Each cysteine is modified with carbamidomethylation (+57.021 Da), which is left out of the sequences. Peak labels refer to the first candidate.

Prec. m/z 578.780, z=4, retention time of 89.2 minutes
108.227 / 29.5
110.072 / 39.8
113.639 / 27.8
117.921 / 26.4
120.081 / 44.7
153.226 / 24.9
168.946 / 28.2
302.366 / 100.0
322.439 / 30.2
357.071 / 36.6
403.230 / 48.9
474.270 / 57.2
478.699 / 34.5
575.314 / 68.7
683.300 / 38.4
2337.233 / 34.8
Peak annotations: immonium H (110.072), immonium F (120.081), y4 (403.230), y5 (474.270), y6 (575.314), b11^2 (683.300)
Best match: NTHDEEFLIHEWSVTAAGQK
Match confidence: 0.60
Precursor neutral mass: 2311.091 Da

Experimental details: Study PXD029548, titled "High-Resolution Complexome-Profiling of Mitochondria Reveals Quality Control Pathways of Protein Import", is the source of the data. Sample source (organism): Saccharomyces cerevisiae. Experimental condition: material: isolated mitochondria; extract: digitonin-solubilised protein complexes, blue native gel slice; fraction: gel slice 113. The proteins were cleaved with trypsin. Spectra were acquired on Orbitrap Exploris 480.